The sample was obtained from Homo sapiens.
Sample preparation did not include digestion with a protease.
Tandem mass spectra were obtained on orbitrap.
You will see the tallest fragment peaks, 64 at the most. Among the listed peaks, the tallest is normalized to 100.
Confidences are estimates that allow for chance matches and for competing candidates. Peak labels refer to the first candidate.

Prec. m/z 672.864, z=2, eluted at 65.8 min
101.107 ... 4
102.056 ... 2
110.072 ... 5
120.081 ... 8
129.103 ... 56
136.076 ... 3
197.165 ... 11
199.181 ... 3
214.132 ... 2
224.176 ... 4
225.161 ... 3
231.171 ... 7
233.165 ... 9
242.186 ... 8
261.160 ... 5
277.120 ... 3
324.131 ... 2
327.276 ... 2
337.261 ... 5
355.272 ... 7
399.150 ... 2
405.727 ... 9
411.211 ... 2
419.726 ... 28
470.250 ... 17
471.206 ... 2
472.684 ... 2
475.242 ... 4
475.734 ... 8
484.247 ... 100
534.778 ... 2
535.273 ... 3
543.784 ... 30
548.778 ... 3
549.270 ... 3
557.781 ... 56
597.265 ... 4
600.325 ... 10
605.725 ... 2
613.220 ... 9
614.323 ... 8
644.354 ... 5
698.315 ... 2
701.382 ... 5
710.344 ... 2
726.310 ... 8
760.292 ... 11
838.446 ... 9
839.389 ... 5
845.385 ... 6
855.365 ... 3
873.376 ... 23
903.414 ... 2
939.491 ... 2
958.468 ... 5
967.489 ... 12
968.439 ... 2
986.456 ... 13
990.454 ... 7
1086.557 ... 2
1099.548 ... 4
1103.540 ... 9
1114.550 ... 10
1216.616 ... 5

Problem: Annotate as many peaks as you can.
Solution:
231.171,y2
903.414,y8
990.454,y9
1103.540,y10
1216.616,y11
242.186,b2
355.272,b3
701.382,b7
838.446,b8
419.726,b8++
967.489,b9
484.247,b9++
1114.550,b10
557.781,b10++
614.323,b11++
224.176,b2-H2O
225.161,b2-NH3
337.261,b3-H2O
411.211,b8-NH3++
475.242,b9-H2O++
475.734,b9-NH3++
548.778,b10-H2O++
549.270,b10-NH3++
101.107,a1
327.276,a3
939.491,a9
1086.557,a10
233.165,internal-FI-CO
261.160,internal-FI
277.120,internal-EF
324.131,internal-GHE
102.056,imm E
110.072,imm H
120.081,imm F

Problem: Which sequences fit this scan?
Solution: KLISSDGHEFIV
How sure: 99%

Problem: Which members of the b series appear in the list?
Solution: b2, b3, b7, b8, b9, b10 and b11.

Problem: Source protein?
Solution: Elongin-C (ELOC, Q15369), residues 20 to 31.

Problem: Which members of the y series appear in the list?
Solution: y2, y8, y9, y10 and y11.

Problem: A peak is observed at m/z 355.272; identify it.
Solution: At m/z 355.272 the ion is b3, which denotes the first 3 residues (KLI), charge 1+.